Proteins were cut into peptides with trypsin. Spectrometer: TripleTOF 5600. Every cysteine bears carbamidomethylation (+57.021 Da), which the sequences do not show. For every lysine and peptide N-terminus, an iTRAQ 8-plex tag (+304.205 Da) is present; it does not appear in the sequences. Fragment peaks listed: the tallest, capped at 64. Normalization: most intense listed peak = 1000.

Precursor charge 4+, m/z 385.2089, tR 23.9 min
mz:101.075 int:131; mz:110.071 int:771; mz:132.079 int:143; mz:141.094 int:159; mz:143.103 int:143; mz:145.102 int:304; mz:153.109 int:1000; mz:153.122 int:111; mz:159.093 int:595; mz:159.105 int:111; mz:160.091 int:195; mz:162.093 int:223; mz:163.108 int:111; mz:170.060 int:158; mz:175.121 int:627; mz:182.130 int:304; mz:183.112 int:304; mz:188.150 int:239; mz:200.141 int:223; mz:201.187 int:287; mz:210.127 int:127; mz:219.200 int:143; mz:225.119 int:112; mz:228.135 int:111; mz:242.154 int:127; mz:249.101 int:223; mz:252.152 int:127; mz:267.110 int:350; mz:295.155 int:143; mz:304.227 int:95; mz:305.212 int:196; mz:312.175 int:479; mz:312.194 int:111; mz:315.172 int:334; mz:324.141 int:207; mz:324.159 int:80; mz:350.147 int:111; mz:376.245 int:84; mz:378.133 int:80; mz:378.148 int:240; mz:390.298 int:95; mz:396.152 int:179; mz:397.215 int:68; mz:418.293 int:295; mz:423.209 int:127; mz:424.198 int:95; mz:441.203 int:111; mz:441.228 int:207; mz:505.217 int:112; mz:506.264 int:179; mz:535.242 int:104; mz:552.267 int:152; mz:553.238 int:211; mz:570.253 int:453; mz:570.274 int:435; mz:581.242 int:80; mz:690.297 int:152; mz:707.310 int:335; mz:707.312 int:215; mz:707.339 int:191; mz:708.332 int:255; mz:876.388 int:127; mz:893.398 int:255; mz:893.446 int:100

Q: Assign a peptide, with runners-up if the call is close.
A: IQVWHEEHR
P(correct): 99%

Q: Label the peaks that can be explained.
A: 110.071 (immonium H) | 175.121 (y1) | 159.093 (immonium W) | 312.175 (y2) | 570.253 (y4) | 418.293 (b1) | 893.398 (y6) | 707.312 (y5) | 553.238 (y4-17) | 441.228 (y3) | 305.212 (intact tag) | 690.297 (y5-17) | 295.155 (y2-17) | 423.209 (y3-18) | 876.388 (y6-17) | 390.298 (a1) | 424.198 (y3-17)

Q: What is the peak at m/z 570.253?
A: m/z 570.253 corresponds to y4, i.e. the last 4 residues (EEHR), charge 1+.

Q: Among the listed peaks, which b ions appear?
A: b1.

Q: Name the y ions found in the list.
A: y1, y2, y3, y4, y5 and y6.

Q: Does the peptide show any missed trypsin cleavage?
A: The peptide contains none.